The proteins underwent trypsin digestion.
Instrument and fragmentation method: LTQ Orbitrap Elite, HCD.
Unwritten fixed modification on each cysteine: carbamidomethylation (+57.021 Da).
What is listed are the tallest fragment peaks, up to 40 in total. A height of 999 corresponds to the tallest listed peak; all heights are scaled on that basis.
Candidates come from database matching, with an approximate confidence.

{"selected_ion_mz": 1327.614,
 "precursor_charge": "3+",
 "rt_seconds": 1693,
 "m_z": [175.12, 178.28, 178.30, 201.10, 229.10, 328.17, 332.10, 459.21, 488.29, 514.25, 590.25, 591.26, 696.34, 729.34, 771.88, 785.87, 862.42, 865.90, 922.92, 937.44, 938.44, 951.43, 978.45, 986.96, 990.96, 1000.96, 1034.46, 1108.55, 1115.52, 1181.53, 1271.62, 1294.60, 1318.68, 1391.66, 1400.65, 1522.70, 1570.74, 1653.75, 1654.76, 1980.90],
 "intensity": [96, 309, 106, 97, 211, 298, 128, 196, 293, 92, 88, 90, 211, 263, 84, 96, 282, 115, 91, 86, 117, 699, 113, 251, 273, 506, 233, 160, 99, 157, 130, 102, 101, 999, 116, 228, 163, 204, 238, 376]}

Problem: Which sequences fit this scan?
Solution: {"AFITHSGSHGIYEGICNGVPMVMMPLFGDQMDNAKR": 0.99}

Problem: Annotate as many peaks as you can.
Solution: y1 175.12 | int PM-28 201.10 | int PM 229.10 | int VPM 328.17 | int CNG 332.10 | int PMVM 459.21 | y4 488.29 | int PMVMM 590.25 | y10^2+ 591.26 | y12^2+ 696.34 | b14^2+ 729.34 | y7 862.42 | b16^2+ 865.90 | b17^2+ 922.92 | b9 938.44 | b18^2+ 951.43 | y17^2+ 990.96 | b19^2+ 1000.96 | y9 1034.46 | b11 1108.55 | y10 1181.53 | b12 1271.62 | y12 1391.66 | b13 1400.65 | y13 1522.70 | y14 1653.75 | y14 isotope 1654.76 | y17 1980.90

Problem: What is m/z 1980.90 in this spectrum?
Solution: m/z 1980.90 = y17; the last 17 residues (PMVMMPLFGDQMDNAKR), charge 1+.

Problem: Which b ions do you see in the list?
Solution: b9, b11, b12, b13, b14, b16, b17, b18 and b19.

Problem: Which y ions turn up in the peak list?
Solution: y1, y4, y7, y9, y10, y12, y13, y14 and y17.

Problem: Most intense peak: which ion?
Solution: That peak, m/z 1391.66, is y12: the last 12 residues (PLFGDQMDNAKR), charge 1+.